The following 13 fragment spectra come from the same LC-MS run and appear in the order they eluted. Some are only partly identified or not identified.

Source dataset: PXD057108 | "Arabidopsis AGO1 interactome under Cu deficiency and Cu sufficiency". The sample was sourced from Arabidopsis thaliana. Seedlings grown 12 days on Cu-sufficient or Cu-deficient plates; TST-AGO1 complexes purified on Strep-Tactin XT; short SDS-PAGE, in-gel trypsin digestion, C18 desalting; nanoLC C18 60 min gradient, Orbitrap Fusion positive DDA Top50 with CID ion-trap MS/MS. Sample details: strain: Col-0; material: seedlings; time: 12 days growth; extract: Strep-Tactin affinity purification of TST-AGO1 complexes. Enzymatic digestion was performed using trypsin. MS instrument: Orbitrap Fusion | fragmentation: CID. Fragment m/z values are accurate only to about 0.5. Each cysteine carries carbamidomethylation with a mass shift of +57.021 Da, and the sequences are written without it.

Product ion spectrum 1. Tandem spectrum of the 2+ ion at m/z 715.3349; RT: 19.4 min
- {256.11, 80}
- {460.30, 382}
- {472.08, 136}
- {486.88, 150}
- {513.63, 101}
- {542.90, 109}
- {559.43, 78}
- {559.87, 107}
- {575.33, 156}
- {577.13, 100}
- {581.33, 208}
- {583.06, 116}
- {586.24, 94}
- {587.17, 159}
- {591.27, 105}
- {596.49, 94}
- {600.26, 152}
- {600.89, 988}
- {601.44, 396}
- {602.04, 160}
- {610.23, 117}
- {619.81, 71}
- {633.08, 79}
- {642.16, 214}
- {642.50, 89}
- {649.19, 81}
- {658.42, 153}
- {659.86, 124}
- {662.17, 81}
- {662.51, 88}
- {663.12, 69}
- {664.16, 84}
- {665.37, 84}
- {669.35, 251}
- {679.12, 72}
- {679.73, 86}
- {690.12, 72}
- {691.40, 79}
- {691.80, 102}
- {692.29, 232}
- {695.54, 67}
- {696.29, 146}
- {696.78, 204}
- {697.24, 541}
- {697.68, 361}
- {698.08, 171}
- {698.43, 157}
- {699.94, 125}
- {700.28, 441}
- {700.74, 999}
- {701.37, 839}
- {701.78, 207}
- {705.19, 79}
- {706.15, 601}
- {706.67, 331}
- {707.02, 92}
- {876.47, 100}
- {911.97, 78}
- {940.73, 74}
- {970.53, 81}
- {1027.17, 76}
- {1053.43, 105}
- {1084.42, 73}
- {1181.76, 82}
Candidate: MVDGSYSDDKGKK [high, 98%]
Fragment annotation:
* 460.30 = y4
* 472.08 = b5-H2O
* 542.90 = y10++
* 575.33 = y5
* 600.26 = y11++
* 642.50 = b12++
* 706.15 = prec-H2O++
* 970.53 = b9
* 1084.42 = y10

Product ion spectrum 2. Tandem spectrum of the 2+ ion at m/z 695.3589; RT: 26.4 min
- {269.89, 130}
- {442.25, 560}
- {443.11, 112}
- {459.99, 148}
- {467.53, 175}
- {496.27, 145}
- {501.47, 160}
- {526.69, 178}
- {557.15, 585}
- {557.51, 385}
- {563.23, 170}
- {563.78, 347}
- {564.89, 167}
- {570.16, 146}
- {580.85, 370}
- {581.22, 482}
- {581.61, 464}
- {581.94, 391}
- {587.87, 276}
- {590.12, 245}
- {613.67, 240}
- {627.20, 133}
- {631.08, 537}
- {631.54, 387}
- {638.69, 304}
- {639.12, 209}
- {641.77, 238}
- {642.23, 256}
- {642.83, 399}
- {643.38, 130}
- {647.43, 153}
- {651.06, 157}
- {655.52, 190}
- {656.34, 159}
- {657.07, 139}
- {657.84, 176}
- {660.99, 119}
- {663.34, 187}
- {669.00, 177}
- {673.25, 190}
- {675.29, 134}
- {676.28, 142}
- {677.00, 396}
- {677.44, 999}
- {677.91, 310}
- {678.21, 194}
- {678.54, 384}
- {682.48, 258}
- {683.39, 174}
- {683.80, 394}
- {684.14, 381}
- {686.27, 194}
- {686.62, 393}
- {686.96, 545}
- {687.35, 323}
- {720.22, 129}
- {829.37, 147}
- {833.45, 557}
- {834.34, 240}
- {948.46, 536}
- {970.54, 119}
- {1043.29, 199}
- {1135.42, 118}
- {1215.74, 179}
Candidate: RVADDNSVSVTAR [fairly high, 90%]
Fragment annotation:
* 442.25 = b4
* 443.11 = b4 M+1
* 557.15 = b5
* 686.62 = prec-H2O++
* 833.45 = y8
* 834.34 = y8 M+1
* 948.46 = y9

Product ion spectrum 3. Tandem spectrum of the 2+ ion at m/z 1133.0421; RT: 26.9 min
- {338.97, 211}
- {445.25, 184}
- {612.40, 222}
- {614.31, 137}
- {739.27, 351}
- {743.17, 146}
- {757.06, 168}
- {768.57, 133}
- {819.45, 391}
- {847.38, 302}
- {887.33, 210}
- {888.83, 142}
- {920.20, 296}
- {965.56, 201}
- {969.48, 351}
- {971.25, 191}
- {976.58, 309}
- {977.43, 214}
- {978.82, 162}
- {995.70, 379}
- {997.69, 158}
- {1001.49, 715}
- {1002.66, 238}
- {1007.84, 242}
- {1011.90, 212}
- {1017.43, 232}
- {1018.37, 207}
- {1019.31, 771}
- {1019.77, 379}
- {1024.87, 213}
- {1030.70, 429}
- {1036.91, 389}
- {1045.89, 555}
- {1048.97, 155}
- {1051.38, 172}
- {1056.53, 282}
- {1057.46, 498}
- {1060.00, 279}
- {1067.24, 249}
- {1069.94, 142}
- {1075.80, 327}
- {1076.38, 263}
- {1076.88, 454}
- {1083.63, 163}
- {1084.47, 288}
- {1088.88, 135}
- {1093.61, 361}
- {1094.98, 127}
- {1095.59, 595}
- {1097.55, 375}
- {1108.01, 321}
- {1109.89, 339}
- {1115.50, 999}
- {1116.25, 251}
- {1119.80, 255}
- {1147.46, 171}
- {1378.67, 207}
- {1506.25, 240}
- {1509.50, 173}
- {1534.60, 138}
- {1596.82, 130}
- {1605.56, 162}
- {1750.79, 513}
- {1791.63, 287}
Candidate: LSSLNPGSDEKTEETSDEKAK [fairly high, 90%]
Fragment annotation:
* 612.40 = b6
* 739.27 = b8-NH3
* 1060.00 = b20++
* 1076.88 = y20++
* 1509.50 = y13
* 1596.82 = y14
* 1750.79 = y16

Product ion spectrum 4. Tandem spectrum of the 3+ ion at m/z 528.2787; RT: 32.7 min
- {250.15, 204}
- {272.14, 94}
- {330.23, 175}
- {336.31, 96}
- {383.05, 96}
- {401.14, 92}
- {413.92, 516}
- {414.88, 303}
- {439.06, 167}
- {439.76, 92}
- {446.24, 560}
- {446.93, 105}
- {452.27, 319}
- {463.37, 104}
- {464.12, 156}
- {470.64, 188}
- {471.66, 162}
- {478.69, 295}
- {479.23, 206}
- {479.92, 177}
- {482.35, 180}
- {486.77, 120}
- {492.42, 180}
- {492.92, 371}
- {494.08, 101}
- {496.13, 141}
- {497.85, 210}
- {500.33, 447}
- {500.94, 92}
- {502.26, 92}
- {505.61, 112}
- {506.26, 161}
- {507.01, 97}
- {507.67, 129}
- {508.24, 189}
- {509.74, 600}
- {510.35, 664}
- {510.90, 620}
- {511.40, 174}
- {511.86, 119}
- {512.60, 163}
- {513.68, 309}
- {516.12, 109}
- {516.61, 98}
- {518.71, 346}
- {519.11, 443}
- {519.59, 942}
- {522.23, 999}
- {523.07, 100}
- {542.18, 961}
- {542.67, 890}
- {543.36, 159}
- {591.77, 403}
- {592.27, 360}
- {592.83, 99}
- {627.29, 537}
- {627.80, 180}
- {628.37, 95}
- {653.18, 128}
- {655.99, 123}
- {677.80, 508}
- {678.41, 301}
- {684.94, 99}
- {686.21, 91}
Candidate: DLTAVGSPENAPAKGR [fairly high, 90%]
Fragment annotation:
* 330.23 = b3
* 401.14 = b4
* 492.92 = b10++
* 500.33 = b5
* 510.35 = y5-H2O
* 513.68 = y10++
* 522.23 = prec-H2O+++
* 542.18 = y11++
* 591.77 = y12++
* 627.29 = y13++
* 677.80 = y14++

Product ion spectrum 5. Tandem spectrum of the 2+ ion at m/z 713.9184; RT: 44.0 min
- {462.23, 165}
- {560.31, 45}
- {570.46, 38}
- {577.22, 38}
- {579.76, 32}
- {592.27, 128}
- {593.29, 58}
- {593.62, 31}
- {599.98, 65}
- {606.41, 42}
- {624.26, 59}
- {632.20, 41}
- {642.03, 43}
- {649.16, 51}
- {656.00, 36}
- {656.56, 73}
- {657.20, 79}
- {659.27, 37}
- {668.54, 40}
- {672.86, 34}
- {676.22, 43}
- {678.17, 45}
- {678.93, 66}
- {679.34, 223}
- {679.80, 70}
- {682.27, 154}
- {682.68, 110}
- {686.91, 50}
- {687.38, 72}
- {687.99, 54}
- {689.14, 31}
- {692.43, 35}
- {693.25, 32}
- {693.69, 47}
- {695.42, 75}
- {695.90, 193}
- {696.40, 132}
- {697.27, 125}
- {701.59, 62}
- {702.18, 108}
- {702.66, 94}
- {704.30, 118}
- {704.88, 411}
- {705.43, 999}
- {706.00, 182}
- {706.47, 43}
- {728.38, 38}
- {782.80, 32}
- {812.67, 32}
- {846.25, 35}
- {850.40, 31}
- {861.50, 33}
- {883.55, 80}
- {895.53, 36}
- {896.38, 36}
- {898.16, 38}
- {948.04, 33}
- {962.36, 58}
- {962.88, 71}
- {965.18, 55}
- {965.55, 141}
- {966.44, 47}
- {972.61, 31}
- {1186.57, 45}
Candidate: QLVNEDAIIKGVK [fairly high, 90%]
Fragment annotation:
* 682.27 = b6-NH3
* 704.88 = prec-H2O++
* 883.55 = b8
* 972.61 = y9

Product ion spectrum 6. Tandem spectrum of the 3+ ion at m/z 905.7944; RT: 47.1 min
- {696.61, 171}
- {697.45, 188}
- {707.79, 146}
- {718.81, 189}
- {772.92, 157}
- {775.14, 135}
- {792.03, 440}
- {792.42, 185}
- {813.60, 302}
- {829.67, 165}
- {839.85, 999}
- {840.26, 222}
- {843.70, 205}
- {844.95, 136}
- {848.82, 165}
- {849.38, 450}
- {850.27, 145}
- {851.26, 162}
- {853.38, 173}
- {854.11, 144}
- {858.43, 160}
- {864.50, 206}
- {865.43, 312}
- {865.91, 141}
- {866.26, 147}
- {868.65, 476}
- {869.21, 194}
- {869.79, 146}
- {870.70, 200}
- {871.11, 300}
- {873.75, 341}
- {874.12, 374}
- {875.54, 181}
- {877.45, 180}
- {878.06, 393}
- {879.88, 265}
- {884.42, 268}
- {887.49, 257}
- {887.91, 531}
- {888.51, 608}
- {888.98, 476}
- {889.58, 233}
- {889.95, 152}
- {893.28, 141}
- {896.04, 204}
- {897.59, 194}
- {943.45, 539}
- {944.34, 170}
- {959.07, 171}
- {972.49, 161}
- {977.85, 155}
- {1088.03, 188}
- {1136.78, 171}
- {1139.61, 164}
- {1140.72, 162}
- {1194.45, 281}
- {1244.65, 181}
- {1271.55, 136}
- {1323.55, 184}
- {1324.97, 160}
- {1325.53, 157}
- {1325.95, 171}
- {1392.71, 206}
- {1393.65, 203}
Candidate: TKVDEKVDYSNLPSPVPYEELHR [fairly high, 90%]
Fragment annotation:
* 718.81 = y12++
* 878.06 = b16-H2O++
* 943.45 = y7
* 944.34 = y7 M+1
* 1136.78 = y19++
* 1139.61 = y9
* 1323.55 = y11
* 1392.71 = b12
* 1393.65 = b12 M+1

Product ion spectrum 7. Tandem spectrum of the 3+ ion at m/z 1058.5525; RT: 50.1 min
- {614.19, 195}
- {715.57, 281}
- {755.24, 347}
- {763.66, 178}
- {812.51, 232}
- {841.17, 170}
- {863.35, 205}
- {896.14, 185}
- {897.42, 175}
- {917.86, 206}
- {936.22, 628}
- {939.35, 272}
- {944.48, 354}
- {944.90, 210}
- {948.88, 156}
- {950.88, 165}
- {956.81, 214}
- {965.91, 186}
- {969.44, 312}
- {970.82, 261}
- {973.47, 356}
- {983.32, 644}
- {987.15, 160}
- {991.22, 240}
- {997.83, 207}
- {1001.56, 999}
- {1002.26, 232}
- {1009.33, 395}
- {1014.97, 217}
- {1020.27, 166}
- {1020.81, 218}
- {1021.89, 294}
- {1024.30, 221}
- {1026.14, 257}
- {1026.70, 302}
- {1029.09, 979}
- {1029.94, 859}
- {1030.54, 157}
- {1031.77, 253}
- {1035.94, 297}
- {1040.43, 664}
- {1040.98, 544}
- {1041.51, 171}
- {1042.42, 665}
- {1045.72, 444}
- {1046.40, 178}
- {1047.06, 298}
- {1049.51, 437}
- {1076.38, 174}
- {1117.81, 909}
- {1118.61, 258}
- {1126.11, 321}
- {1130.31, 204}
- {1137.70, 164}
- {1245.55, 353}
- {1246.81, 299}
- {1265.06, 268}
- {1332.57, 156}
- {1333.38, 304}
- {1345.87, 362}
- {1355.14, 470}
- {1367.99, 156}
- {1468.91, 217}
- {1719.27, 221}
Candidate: AGSSTEQDDKGKGSPVEGVVQPGALVTLPPPR [low, 60%]; or anything else [low, 40%]
Fragment annotation:
* 863.35 = a9
* 936.22 = b29+++
* 987.15 = y29+++
* 1020.81 = y10
* 1029.09 = b21++
* 1049.51 = y21++
* 1076.38 = b11
* 1117.81 = y11
* 1118.61 = y11 M+1
* 1245.55 = y12
* 1345.87 = b28-H2O++
* 1355.14 = b28++

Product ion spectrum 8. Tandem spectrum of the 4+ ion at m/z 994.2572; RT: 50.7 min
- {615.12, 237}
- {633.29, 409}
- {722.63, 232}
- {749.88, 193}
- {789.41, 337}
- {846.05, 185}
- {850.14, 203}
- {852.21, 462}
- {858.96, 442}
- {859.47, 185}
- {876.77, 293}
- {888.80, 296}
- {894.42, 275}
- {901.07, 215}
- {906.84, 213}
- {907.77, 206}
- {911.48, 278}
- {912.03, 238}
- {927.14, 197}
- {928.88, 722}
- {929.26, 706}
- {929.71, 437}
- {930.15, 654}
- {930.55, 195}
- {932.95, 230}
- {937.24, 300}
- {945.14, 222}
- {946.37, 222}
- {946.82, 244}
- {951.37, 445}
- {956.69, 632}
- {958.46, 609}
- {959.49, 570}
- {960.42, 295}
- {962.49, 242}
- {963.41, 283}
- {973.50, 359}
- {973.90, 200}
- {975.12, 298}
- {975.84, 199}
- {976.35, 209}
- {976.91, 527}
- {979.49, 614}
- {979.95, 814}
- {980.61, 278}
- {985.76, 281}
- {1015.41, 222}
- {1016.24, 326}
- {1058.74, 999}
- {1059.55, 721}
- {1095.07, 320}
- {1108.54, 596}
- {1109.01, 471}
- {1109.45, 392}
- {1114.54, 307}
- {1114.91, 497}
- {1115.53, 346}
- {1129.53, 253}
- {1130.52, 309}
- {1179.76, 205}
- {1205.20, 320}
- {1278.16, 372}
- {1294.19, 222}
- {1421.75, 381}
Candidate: LTDESSPPPQQIQPVVAASATPEGVHTNGSATSSSLAITK [fairly high, 90%]
Fragment annotation:
* 633.29 = b6
* 975.12 = y30+++
* 979.95 = y20++
* 1015.41 = y21++
* 1058.74 = y22++
* 1108.54 = b22++
* 1114.91 = y34+++
* 1129.53 = y24++
* 1421.75 = b13

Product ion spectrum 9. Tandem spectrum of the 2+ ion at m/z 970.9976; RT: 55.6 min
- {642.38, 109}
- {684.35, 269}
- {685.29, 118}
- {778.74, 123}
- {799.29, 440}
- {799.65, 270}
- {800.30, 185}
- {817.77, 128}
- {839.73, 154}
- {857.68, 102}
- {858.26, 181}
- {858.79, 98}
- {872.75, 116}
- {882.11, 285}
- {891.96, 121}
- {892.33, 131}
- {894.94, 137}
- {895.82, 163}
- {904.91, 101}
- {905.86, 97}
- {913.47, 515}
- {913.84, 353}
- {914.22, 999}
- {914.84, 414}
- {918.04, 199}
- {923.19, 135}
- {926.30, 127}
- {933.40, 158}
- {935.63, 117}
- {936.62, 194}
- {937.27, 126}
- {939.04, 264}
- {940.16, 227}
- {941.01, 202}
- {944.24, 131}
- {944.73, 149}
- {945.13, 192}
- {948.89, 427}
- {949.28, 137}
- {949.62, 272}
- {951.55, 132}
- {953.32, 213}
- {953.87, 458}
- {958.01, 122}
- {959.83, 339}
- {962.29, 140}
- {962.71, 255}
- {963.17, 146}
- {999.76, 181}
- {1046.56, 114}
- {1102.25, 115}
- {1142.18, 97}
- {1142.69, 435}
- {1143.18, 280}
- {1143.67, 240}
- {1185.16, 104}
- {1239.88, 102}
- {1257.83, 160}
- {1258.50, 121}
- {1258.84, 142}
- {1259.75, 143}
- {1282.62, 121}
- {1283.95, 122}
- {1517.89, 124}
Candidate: DRVTPDDVATVIPNCLR [fairly high, 90%]
Fragment annotation:
* 684.35 = b6
* 685.29 = b6 M+1
* 799.29 = b7
* 913.47 = y16++
* 951.55 = b9-H2O
* 962.29 = prec-H2O++
* 1142.69 = y10
* 1257.83 = y11
* 1282.62 = b12

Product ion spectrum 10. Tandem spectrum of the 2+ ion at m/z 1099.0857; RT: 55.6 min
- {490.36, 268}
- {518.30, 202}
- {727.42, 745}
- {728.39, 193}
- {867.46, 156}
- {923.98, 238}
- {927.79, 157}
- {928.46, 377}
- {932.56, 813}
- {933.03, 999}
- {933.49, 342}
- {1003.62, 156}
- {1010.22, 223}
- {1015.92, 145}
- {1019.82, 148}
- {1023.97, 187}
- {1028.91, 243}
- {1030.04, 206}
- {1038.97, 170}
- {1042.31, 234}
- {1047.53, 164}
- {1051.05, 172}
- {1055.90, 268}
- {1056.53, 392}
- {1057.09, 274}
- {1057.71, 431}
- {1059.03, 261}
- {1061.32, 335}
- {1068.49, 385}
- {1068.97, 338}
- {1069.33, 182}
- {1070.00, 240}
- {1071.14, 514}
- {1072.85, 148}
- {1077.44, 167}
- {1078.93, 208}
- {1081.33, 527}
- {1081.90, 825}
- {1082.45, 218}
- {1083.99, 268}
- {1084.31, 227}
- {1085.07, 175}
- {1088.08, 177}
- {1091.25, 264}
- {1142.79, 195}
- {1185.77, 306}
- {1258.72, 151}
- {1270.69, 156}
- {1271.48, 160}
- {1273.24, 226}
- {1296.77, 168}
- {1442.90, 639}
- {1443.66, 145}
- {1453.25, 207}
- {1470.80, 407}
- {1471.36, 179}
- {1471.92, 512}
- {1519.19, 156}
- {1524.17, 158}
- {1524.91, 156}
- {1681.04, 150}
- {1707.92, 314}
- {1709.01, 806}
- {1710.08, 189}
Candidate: GFERPSPIQEESIPIALTGR [fairly high, 90%]
Fragment annotation:
* 490.36 = b4
* 727.42 = y7
* 728.39 = y7 M+1
* 867.46 = b8-NH3
* 927.79 = y9
* 932.56 = y17++
* 1056.53 = y10
* 1185.77 = y11
* 1270.69 = b11
* 1296.77 = y12-NH3
* 1470.80 = b13
* 1681.04 = b15
* 1707.92 = y16

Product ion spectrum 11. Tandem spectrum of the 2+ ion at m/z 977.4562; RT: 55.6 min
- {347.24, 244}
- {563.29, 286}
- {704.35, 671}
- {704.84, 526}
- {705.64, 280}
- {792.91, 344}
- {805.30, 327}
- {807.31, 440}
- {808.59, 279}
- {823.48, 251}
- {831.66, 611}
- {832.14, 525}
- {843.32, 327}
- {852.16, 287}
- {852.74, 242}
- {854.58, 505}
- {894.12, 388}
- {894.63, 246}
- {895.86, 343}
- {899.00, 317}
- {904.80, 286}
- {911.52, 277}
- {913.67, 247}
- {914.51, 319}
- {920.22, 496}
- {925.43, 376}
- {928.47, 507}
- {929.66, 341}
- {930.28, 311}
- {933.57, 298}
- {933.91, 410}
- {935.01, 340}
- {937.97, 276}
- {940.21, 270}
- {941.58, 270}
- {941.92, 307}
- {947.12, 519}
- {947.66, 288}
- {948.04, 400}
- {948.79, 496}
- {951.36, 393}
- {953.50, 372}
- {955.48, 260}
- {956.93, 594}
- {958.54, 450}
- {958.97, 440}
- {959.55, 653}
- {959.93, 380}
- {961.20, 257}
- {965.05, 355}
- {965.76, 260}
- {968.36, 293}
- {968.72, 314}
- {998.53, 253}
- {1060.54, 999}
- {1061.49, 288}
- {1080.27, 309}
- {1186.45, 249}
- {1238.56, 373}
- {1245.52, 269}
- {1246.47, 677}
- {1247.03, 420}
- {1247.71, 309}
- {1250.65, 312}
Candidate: SPTNYEDSPQMPFIATR [fairly high, 90%]
Fragment annotation:
* 347.24 = y3
* 563.29 = b5
* 704.35 = y6
* 807.31 = b7
* 933.91 = y16++
* 968.72 = prec-H2O++
* 1060.54 = y9
* 1061.49 = y9 M+1
* 1245.52 = y11-NH3

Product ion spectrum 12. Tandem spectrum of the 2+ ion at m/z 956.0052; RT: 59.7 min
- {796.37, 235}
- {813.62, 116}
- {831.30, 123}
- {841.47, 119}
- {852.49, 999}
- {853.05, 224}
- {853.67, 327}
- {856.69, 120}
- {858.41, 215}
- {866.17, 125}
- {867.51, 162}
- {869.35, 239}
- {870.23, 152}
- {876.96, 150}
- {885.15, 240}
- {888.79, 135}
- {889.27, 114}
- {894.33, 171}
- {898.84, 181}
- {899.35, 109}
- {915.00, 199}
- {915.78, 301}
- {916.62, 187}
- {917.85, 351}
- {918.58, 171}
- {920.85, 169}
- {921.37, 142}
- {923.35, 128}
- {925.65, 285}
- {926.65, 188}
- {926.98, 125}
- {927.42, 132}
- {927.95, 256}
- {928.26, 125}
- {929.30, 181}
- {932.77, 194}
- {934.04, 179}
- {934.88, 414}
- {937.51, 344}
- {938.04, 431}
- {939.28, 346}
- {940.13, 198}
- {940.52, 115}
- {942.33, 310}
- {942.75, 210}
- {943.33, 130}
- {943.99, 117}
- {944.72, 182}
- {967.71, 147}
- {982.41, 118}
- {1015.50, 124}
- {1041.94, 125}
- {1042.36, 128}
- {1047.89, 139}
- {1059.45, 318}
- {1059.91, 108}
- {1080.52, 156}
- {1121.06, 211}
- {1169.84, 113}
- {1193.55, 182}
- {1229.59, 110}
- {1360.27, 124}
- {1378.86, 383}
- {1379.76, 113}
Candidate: FGDNVGQLLDPSHASILK [fairly high, 90%]
Fragment annotation:
* 831.30 = b8
* 852.49 = y8
* 967.71 = y9
* 1059.45 = b10
* 1080.52 = y10
* 1193.55 = y11
* 1378.86 = y13
* 1379.76 = y13 M+1

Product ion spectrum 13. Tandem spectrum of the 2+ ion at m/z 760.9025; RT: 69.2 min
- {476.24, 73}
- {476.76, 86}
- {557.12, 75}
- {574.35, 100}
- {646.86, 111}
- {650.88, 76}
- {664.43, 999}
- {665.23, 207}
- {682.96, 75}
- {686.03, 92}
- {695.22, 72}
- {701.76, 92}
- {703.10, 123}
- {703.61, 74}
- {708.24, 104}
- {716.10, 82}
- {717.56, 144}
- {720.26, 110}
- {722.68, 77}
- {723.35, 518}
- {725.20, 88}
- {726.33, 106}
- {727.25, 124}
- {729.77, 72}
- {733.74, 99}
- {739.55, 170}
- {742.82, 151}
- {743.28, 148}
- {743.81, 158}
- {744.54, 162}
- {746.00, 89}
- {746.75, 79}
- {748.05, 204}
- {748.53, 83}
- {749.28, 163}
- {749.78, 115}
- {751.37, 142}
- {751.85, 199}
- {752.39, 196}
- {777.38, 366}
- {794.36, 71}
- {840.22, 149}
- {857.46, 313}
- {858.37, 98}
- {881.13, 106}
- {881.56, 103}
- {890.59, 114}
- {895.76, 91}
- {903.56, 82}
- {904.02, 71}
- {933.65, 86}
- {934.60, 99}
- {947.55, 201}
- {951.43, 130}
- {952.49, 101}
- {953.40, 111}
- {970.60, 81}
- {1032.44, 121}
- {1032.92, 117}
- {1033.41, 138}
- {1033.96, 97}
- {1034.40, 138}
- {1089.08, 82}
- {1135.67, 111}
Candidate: SNLAGMGIIPLCFK [fairly high, 90%]
Fragment annotation:
* 557.12 = b6-NH3
* 574.35 = b6
* 664.43 = y5
* 717.56 = y13++
* 726.33 = b8-H2O
* 744.54 = b8
* 751.85 = prec-H2O++
* 777.38 = y6
* 857.46 = b9
* 858.37 = b9 M+1
* 890.59 = y7
* 947.55 = y8
* 1135.67 = y10